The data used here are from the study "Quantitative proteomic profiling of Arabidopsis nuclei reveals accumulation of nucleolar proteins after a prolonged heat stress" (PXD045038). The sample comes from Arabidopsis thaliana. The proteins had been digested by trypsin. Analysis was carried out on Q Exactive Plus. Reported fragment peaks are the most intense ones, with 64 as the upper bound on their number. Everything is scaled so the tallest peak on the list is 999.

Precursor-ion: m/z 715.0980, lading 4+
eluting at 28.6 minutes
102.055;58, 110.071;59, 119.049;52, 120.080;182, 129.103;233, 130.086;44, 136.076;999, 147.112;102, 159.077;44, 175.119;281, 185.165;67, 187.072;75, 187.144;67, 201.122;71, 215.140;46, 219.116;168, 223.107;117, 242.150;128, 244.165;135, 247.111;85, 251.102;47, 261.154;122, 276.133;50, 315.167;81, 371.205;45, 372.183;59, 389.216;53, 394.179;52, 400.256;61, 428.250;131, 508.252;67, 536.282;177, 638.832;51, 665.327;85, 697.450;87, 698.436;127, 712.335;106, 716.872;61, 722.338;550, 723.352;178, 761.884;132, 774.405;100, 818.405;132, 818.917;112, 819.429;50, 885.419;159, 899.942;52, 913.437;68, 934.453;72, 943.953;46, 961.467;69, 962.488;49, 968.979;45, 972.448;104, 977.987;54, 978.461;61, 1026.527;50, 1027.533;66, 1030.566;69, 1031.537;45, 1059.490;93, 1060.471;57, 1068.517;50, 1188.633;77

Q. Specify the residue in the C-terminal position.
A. Lysine, written K.

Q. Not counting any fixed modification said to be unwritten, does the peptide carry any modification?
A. Yes. To be listed: oxidation on M1.

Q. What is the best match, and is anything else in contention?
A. M(+15.99)VFAHGVDKEGHVVIYSSYGEFQNK
Confidence in the match: confident, 99%

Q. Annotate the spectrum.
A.
102.055,imm. E
110.071,imm. H
120.080,imm. F
129.103,y1-H2O
130.086,y1-NH3
136.076,imm. Y
147.112,y1
159.077,int(EG-CO)
187.072,int(EG)
219.116,a2
223.107,int(YS-CO)
247.111,b2
251.102,int(YS)
261.154,y2
276.133,int(FQ)
315.167,int(KEG)
371.205,y3-H2O
372.183,y3-NH3
389.216,y3
394.179,b3
508.252,b14+++
536.282,y4
665.327,y5
712.335,b13++
722.338,y6
761.884,b14++
818.405,b15++
885.419,y7
899.942,b16++
934.453,b17-H2O++
972.448,y8
977.987,b18-H2O++
978.461,b18-NH3++
1059.490,y9
1068.517,b19++

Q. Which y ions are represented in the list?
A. y1, y2, y3, y4, y5, y6, y7, y8 and y9.